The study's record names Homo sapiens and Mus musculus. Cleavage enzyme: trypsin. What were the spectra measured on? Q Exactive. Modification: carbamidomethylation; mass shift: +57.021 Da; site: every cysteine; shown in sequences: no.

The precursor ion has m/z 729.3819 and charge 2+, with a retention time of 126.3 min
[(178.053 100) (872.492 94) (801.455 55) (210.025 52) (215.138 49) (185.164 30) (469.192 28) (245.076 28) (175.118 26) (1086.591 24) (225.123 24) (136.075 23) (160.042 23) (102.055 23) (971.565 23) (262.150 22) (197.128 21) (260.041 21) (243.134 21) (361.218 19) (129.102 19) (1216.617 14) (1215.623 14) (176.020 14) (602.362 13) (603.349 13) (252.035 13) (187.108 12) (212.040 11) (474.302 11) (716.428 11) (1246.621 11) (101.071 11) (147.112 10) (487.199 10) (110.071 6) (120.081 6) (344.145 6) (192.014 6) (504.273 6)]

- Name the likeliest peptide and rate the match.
  ELEDVAAQQLVSR
Confidence: 99%

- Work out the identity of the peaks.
  101.071 [imm. Q], 102.055 [a1], 175.118 [y1], 187.108 [internal VS], 215.138 [a2], 225.123 [b2-H2O], 243.134 [b2], 245.076 [internal ED], 262.150 [y2], 344.145 [internal EDV], 361.218 [y3], 469.192 [b4-H2O], 474.302 [y4], 487.199 [b4], 602.362 [y5], 801.455 [y7], 872.492 [y8], 971.565 [y9], 1086.591 [y10], 1215.623 [y11], 1216.617 [y11+i]

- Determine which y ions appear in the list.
  y1, y2, y3, y4, y5, y7, y8, y9, y10 and y11.

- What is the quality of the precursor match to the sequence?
  From the calculated m/z, 729.3834, an error of -2.0 ppm follows.

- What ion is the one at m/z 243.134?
  The annotation at m/z 243.134 is b2, which stands for the first 2 residues (EL), charge 1+.